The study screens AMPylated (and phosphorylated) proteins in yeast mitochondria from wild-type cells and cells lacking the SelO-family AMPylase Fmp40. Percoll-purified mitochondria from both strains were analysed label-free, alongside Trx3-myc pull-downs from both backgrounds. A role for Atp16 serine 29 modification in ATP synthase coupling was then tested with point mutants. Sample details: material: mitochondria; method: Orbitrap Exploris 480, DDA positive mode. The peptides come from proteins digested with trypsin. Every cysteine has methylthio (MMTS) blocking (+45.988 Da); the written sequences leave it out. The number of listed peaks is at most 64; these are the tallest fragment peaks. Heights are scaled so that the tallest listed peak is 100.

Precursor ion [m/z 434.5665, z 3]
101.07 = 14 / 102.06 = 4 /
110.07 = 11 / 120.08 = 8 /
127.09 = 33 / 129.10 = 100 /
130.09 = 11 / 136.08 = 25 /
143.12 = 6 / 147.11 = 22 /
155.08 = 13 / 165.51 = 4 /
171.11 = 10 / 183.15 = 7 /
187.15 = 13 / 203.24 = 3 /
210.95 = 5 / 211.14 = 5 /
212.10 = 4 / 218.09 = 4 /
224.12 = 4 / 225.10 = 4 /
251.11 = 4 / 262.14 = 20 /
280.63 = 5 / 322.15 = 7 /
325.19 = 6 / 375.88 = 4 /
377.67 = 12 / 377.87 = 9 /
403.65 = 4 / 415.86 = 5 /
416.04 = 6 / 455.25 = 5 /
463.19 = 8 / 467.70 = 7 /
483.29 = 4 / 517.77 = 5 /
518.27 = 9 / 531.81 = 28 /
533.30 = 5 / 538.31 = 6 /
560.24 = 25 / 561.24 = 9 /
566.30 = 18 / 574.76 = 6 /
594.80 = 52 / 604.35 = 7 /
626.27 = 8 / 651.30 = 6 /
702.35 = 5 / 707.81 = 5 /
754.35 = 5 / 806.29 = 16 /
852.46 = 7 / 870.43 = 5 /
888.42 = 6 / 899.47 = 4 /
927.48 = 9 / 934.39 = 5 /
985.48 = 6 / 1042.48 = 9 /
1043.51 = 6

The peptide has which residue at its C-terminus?
Lysine, symbol K.

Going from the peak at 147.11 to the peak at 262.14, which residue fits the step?
The spacing comes out at 115.03. That corresponds to aspartate (D), residue mass 115.03.

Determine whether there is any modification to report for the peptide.
Modifications to report: none.

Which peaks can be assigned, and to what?
immonium E 102.06, y1-H2O 129.10, y1-NH3 130.09, immonium Y 136.08, a2 143.12, y1 147.11, b2 171.11, y2 262.14, internal PNI 325.19, y9^3 377.87, y8^2 517.77, y9^2 566.30, y10^2 594.80, y5 651.30

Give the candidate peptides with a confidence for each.
IGPNIRPYEDK, probability 99%